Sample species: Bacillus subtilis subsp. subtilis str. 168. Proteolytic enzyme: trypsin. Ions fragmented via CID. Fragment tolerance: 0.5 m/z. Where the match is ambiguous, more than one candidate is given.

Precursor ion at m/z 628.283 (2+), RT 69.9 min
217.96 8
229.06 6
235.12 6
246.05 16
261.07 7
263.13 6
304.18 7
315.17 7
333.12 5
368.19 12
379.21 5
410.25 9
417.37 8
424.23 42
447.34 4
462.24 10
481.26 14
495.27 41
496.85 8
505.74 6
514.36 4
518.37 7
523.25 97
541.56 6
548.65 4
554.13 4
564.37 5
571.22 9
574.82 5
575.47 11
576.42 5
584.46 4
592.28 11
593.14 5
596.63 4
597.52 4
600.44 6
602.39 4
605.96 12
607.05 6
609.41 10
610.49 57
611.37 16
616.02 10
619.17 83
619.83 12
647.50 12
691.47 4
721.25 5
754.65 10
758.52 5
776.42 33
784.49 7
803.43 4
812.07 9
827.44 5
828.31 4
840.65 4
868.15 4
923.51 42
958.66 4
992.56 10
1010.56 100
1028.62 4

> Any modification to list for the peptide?
No, nothing to report.

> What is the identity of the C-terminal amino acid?
R, that is, arginine.

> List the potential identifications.
NMSFEETLER
Confidence: very high, 99%

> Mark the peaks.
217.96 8 unassigned
229.06 6 b2-NH3
235.12 6 unassigned
246.05 16 b2
261.07 7 unassigned
263.13 6 unassigned
304.18 7 y2
315.17 7 b3-H2O
333.12 5 b3
368.19 12 unassigned
379.21 5 unassigned
410.25 9 unassigned
417.37 8 y3
424.23 42 unassigned
447.34 4 unassigned
462.24 10 b4-H2O
481.26 14 unassigned
495.27 41 unassigned
496.85 8 y8-H2O(2+)
505.74 6 unassigned
514.36 4 unassigned
518.37 7 y4
523.25 97 unassigned
541.56 6 unassigned
548.65 4 unassigned
554.13 4 unassigned
564.37 5 unassigned
571.22 9 y9(2+)
574.82 5 unassigned
575.47 11 unassigned
576.42 5 unassigned
584.46 4 unassigned
592.28 11 b5-NH3
593.14 5 b5-NH3 13C
596.63 4 unassigned
597.52 4 unassigned
600.44 6 unassigned
602.39 4 unassigned
605.96 12 unassigned
607.05 6 unassigned
609.41 10 b5
610.49 57 unassigned
611.37 16 unassigned
616.02 10 unassigned
619.17 83 parent-H2O(2+)
619.83 12 unassigned
647.50 12 y5
691.47 4 unassigned
721.25 5 b6-NH3
754.65 10 unassigned
758.52 5 y6-H2O
776.42 33 y6
784.49 7 unassigned
803.43 4 unassigned
812.07 9 unassigned
827.44 5 unassigned
828.31 4 unassigned
840.65 4 unassigned
868.15 4 unassigned
923.51 42 y7
958.66 4 unassigned
992.56 10 y8-H2O
1010.56 100 y8
1028.62 4 unassigned

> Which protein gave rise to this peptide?
Pyrroline-5-carboxylate reductase 3 (proG, Q00777), residues 218 to 227.

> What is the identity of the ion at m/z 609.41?
At m/z 609.41 the ion is b5, which denotes the first 5 residues (NMSFE), charge 1+.

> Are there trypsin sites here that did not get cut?
No site was missed.

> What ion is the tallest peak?
For m/z 1010.56, the assignment is y8: the last 8 residues (SFEETLER), charge 1+.